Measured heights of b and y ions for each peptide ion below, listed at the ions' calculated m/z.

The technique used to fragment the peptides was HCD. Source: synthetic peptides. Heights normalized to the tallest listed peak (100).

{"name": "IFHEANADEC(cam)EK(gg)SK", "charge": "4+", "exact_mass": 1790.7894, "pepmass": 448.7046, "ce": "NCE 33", "ms2": {"147.113": [26, "y1"], "234.145": [88, "y2"], "261.160": [3, "b2"], "264.134": [3, "b4 2+"], "356.674": [12, "b6 2+"], "383.182": [17, "y5 2+"], "392.193": [4, "b7 2+"], "398.219": [34, "b3"], "449.706": [26, "b8 2+"], "476.283": [100, "y3"], "505.216": [9, "y7 2+"], "514.228": [8, "b9 2+"], "527.261": [31, "b4"], "598.298": [33, "b5"], "605.325": [67, "y4"], "712.341": [42, "b6"], "765.356": [52, "y5"], "783.378": [37, "b7"], "894.399": [14, "y6"], "898.405": [38, "b8"], "1009.425": [9, "y7"], "1027.448": [9, "b9"]}}

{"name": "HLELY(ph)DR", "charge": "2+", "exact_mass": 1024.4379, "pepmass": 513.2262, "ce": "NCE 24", "ms2": {"175.119": [24, "y1"], "251.150": [100, "b2"], "380.193": [9, "b3"], "444.697": [2, "y6 2+"], "493.277": [6, "b4"], "533.176": [8, "y3"], "646.260": [25, "y4"], "736.307": [2, "b5"], "775.302": [71, "y5"], "851.333": [15, "b6"], "888.386": [64, "y6"]}}

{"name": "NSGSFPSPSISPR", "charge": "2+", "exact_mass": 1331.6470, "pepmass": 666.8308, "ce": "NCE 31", "ms2": {"202.082": [16, "b2"], "259.104": [5, "b3"], "272.172": [3, "y2"], "328.690": [5, "y6 2+"], "346.136": [9, "b4"], "359.204": [5, "y3"], "420.732": [7, "y8 2+"], "493.204": [2, "b5"], "494.267": [4, "y9 2+"], "559.320": [1, "y5"], "656.373": [15, "y6"], "743.405": [8, "y7"], "840.457": [100, "y8"], "987.526": [13, "y9"], "1074.558": [6, "y10"], "1131.579": [8, "y11"]}}

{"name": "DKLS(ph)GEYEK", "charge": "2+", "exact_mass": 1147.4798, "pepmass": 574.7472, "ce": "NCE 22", "ms2": {"147.113": [38, "y1"], "244.129": [70, "b2"], "276.155": [12, "y2"], "357.213": [32, "b3"], "439.219": [24, "y3"], "517.234": [100, "y8 2+"], "524.212": [12, "b4"], "625.283": [49, "y5"], "710.276": [21, "b6"], "792.281": [54, "y6"], "873.339": [8, "b7"], "905.365": [61, "y7"], "1002.382": [49, "b8"]}}

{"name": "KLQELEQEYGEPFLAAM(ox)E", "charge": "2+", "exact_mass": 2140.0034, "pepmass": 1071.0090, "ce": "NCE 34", "ms2": {"148.060": [2, "y1"], "242.186": [3, "b2"], "295.096": [100, "y2"], "366.133": [35, "y3"], "370.245": [9, "b3"], "437.170": [14, "y4"], "499.287": [9, "b4"], "550.254": [8, "y5"], "609.804": [2, "b10 2+"], "612.372": [12, "b5"], "674.325": [3, "b11 2+"], "722.851": [4, "b12 2+"], "741.414": [12, "b6"], "794.375": [15, "y7"], "796.386": [2, "b13 2+"], "869.473": [8, "b7"], "998.515": [14, "b8"], "1161.579": [9, "b9"], "1218.600": [5, "b10"], "1347.643": [10, "b11"]}}